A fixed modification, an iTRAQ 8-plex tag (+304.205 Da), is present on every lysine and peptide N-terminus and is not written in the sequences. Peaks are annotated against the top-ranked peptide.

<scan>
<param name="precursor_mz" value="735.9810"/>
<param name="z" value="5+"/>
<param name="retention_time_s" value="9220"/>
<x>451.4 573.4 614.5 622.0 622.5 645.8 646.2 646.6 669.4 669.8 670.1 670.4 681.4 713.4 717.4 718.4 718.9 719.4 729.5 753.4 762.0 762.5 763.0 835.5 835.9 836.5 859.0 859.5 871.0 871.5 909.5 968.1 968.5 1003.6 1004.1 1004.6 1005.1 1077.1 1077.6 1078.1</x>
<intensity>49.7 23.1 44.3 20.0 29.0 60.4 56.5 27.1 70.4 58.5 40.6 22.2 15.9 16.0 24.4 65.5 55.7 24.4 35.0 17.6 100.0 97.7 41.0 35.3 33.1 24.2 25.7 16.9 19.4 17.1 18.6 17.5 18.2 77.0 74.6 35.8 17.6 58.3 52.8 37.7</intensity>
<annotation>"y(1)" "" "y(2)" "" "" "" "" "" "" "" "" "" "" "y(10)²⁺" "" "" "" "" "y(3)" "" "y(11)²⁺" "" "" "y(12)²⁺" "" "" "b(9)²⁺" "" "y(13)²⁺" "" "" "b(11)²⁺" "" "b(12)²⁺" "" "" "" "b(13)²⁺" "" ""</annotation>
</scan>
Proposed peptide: FSKEEIDQMFAAFPPDVTGNLDYK with an M+1 precursor
Conf.: moderate
Runners-up: FSKEEIDQ(deam)MFAAFPPDVTGNLDYK (very low); FSKEEIDQMFAAFPPDVTGN(deam)LDYK (very low)
Precursor neutral mass: 3674.869 Da (M+1 peak)

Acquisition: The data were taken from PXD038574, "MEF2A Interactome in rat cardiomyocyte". Sample from Rattus norvegicus. Anti-Flag magnetic bead IP, acidic elution, trypsin digestion, iTRAQ 6-plex labelling, pooled, C18 desalting and high-pH reversed-phase fractionation; nano-LC C18 on Orbitrap Fusion with SPS-MS3 quantification. Sample details: strain: Sprague Dawley; material: primary neonatal cardiomyocytes; treatment: anti-Flag immunoprecipitation; medium: DMEM/F12 with 10% fetal bovine serum; mixed conditions: 3 Flag-MEF2A transfected and 3 non-transfected control IPs. Protein digestion was performed with trypsin. Tandem mass spectra were obtained on Orbitrap Fusion by means of CID fragmentation. Fragment tolerance: 0.5 m/z.